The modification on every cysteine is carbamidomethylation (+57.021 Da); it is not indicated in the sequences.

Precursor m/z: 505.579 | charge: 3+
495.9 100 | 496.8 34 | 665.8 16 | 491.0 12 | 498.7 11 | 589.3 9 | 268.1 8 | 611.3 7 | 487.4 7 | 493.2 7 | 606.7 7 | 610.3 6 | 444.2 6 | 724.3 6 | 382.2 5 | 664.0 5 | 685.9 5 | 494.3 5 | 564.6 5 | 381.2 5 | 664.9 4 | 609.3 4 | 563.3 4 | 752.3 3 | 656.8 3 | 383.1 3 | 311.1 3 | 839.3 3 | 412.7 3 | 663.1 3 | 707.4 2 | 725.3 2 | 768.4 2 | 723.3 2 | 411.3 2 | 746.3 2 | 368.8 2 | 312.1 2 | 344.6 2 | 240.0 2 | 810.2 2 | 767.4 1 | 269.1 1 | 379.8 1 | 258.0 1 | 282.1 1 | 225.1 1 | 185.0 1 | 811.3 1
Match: SPPHCELMAGHLR[Label:13C(6)15N(4)]
Reliability: 40%
Other possibilities: something unlisted - 60%
Observed mass: 1513.715 Da
Explained peaks:
* 665.8 = y11^2+ or b12^2+
* 609.3 = b11^2+
* 563.3 = y5
* 411.3 = b7^2+

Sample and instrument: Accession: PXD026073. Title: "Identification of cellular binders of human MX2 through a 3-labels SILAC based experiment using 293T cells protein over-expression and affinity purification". The biological source of the sample is Homo sapiens. The study searches for cellular proteins that bind the interferon-induced antiviral protein MX2 in human 293T cells. Tagged MX2, MX1, the MX2 R11-13A mutant, GFP or GFP fused to the MX2 amino-terminal domain, or empty vector were over-expressed in cells labelled by 3-plex SILAC, affinity purified, pooled and compared by binding protein ratios. The sample: strain: 293T; material: cell lysate; extract: streptavidin affinity purification. Cleavage enzyme: trypsin. Measurements were performed with LTQ Orbitrap Velos as the instrument. Fragment masses are of low resolution, good to about 0.5 m/z.